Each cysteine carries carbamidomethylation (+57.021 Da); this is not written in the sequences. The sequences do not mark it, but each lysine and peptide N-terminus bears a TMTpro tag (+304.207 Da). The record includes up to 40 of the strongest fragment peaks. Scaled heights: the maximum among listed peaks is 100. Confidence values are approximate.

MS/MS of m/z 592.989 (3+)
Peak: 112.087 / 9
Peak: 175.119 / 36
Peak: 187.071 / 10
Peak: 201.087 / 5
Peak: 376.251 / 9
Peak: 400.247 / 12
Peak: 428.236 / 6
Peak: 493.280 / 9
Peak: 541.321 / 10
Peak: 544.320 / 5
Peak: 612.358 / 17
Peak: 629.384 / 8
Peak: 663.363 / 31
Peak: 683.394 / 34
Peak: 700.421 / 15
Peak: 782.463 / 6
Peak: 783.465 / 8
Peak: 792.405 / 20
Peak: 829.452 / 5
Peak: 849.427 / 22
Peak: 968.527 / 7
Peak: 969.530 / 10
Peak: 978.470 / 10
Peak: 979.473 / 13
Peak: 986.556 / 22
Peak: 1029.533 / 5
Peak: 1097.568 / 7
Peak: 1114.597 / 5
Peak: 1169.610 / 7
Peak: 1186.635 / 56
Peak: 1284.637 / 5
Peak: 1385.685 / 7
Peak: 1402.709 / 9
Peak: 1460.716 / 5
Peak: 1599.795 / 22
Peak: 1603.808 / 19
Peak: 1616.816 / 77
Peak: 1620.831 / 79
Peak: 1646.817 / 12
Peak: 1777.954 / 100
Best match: ATDAEGEVAALNRR (confidence 99%)
Molecular formula: C67[13C]7H126N22[15N]2O26
Calculated monoisotopic mass: 1775.9451 Da
Share of listed intensity explained: 36%
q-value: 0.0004
Protein: Tropomyosin alpha-1 chain isoform X1 (LOC103049418, A0A9F2R1H3)
Protein positions: 78-91
Order not fixed by the main ion series: T2-A4, A10-R13
Fragment ions:
Peak: 112.087 / 9 imm. R-NH3
Peak: 175.119 / 36 y1
Peak: 187.071 / 10 unknown
Peak: 201.087 / 5 unknown
Peak: 376.251 / 9 b1
Peak: 400.247 / 12 y7^2+
Peak: 428.236 / 6 y3-NH3
Peak: 493.280 / 9 y9^2+
Peak: 541.321 / 10 y4-NH3
Peak: 544.320 / 5 unknown
Peak: 612.358 / 17 y5-NH3
Peak: 629.384 / 8 y5
Peak: 663.363 / 31 b4
Peak: 683.394 / 34 y6-NH3
Peak: 700.421 / 15 y6
Peak: 782.463 / 6 y7-NH3
Peak: 783.465 / 8 unknown
Peak: 792.405 / 20 b5
Peak: 829.452 / 5 unknown
Peak: 849.427 / 22 b6
Peak: 968.527 / 7 y9-NH3
Peak: 969.530 / 10 unknown
Peak: 978.470 / 10 b7
Peak: 979.473 / 13 unknown
Peak: 986.556 / 22 unknown
Peak: 1029.533 / 5 unknown
Peak: 1097.568 / 7 y10-NH3
Peak: 1114.597 / 5 y10
Peak: 1169.610 / 7 unknown
Peak: 1186.635 / 56 unknown
Peak: 1284.637 / 5 unknown
Peak: 1385.685 / 7 unknown
Peak: 1402.709 / 9 unknown
Peak: 1460.716 / 5 unknown
Peak: 1599.795 / 22 unknown
Peak: 1603.808 / 19 unknown
Peak: 1616.816 / 77 unknown
Peak: 1620.831 / 79 unknown
Peak: 1646.817 / 12 unknown
Peak: 1777.954 / 100 unknown

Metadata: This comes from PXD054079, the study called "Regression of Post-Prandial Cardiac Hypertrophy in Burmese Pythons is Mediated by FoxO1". The sample was taken from Python bivittatus. The sample: material: heart ventricle tissue; mixed: pooled feeding timepoints (TMT multiplex). Proteins were digested with trypsin. Spectra from Q Exactive HF-X. The peak lists were processed by MaxQuant, which moves fragments of known charge to their 1+ m/z.